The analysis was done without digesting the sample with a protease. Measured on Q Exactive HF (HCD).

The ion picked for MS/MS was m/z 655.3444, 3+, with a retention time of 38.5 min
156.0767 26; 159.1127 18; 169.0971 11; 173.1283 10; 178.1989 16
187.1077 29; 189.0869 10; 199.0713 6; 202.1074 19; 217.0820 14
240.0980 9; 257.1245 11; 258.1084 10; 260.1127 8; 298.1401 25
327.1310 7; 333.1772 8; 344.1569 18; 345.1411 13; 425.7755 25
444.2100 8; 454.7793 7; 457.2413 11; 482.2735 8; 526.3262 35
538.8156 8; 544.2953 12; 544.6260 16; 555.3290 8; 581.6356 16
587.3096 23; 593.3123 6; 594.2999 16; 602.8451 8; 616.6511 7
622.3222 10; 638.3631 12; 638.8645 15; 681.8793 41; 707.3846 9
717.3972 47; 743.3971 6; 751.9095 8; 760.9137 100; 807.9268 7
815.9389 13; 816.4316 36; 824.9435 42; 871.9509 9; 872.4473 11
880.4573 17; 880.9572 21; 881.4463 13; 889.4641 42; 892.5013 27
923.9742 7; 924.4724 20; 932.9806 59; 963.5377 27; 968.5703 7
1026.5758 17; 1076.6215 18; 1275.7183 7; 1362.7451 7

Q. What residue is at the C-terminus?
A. H, histidine.

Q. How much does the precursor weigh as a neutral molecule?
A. Neutral mass = 3 × (m/z − 1.00728) = 1963.011 Da.

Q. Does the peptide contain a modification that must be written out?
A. No reportable modification.

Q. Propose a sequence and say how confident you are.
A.
  VSEQSASAQLAGKIHLSTH, 99%

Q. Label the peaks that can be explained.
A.
y1 156.08
a2 159.11
b2-H2O 169.10
b2 187.11
int(ST) 189.09
int(SE-H2O) 199.07
int(SE) 217.08
int(EQ-H2O) 240.10
y2 257.12
int(EQ) 258.11
b3-H2O 298.14
int(SEQ-H2O) 327.13
y3 344.16
int(SEQ) 345.14
b4 444.21
y4 457.24
y9 2+ 482.27
y10 2+ 538.82
y17 3+ 593.31
y5 594.30
y11 2+ 602.85
y18 3+ 622.32
y12 2+ 638.36
y12 2+ M+1 638.86
y13 2+ 681.88
y6 707.38
y14 2+ 717.40
y15-H2O 2+ 751.91
y15 2+ 760.91
y16-H2O 2+ 815.94
y16-NH3 2+ 816.43
y16 2+ 824.94
y17-H2O 2+ 880.46
y17-NH3 2+ 880.96
y17 2+ 889.46
y8 892.50
y18-H2O 2+ 923.97
y18-NH3 2+ 924.47
y18 2+ 932.98
y9 963.54
y10 1076.62
y12 1275.72
y13 1362.75